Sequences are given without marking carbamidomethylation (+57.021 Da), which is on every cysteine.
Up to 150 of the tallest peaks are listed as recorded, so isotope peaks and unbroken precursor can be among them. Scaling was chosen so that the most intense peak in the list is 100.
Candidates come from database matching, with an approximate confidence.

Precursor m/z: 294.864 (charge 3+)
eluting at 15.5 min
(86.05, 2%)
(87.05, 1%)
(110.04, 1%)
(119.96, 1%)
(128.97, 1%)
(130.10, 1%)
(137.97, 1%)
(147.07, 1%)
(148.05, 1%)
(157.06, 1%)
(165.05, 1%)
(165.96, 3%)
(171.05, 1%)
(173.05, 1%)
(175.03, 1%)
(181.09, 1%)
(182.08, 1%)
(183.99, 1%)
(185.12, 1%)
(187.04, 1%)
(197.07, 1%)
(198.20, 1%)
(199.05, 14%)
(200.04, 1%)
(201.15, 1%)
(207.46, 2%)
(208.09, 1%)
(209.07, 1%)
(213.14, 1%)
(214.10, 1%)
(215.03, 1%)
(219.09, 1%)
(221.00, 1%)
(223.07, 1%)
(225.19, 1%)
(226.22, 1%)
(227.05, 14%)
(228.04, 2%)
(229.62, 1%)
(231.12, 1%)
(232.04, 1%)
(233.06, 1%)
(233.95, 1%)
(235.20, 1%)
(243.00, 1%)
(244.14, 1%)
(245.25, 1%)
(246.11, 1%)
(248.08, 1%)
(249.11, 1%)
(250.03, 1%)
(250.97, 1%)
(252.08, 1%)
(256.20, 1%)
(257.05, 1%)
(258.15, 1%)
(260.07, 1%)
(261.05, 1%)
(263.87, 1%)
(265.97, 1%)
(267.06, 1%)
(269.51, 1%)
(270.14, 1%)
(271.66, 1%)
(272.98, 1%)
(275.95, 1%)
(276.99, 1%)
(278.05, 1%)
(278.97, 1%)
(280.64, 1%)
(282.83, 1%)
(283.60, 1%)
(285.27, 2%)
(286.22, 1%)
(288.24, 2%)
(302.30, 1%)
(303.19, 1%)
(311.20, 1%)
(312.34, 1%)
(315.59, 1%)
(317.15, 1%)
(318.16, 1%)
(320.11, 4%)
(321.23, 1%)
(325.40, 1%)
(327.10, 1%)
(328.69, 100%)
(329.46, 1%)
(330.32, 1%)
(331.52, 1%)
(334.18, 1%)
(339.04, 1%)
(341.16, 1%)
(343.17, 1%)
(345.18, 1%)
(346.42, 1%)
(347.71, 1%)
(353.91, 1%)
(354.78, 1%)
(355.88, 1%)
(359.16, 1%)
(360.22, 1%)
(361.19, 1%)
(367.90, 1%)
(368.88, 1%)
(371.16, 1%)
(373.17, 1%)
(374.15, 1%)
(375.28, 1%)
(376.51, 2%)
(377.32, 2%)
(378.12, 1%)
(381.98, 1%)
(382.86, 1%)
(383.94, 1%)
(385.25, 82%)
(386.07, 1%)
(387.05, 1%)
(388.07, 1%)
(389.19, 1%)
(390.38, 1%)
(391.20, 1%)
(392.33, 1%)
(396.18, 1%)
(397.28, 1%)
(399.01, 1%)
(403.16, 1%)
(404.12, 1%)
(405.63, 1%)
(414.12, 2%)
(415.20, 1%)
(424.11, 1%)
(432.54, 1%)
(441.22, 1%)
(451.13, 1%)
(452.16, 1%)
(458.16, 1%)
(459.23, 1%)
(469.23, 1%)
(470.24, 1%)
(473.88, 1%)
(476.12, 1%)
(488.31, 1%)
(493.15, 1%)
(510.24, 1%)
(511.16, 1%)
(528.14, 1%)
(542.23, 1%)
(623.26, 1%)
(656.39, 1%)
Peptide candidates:
* ILNKPGLK [75%]
* LLNKPGLK [15%]
The sequence fits with Ile and with Leu.
Peak annotations under the best match:
y(6)^2	328.69
y(7)^2	385.25
a(2) or y(4)-17^2	199.05
b(2)	227.05
y(4)	414.12
y(4)^2	207.46
y(4) iso1	415.20

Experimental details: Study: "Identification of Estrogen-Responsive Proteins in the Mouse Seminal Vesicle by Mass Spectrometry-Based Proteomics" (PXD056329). The material is from Mus musculus. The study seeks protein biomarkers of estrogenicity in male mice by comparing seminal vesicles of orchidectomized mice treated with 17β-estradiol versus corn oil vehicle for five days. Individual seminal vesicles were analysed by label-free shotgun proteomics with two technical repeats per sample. Experimental condition: strain: CD-1; material: seminal vesicle; health: orchidectomized; treatment: vehicle (corn oil); time: 5 days daily injection, 24 h after last dose. Cleaved with trypsin. Mass spectrometer used: LTQ Orbitrap Velos. Fragments were measured at unit resolution, so match them within 0.5 m/z.